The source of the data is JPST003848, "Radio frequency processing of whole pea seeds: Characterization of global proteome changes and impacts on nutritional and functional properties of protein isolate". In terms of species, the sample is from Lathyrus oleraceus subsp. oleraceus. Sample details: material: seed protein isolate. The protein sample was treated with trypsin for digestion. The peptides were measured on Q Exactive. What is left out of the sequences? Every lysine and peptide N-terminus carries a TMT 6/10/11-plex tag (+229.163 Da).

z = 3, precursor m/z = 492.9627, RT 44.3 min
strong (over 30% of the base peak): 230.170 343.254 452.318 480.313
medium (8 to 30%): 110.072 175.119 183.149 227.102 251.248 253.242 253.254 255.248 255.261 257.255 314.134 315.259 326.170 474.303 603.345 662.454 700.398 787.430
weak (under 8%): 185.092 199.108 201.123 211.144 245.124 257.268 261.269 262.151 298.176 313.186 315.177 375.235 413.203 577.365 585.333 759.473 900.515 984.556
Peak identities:
ion	m/z
b2	480.313
b1	343.254
a2	452.318
intact tag	230.170
y6	700.398
y7	787.430
a1	315.259
int(PL-CO)	183.149
y4	474.303
int(PE)	227.102
int(PEV)	326.170
y5	603.345
Imm-H	110.072
y1	175.119
int(SPE)	314.134
int(PE-CO)	199.108
y8	900.515
y2-NH3	245.124
b3	577.365
int(SPEV)	413.203
int(LS)	201.123
y3	375.235
y2	262.151
int(PL)	211.144
int(PLS)	298.176
y5-H2O	585.333
int(SP)	185.092
b5-H2O	759.473
Rank 1: LHPLSPEVISR
Probability: 99%
Molecular formula: C64[13C]4H114N17[15N]O18; Theoretical neutral mass: 1475.8663 Da; Mass error: -0.0 ppm; Explained intensity: 82%; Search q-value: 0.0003; Precursor neutral mass: 1475.866 Da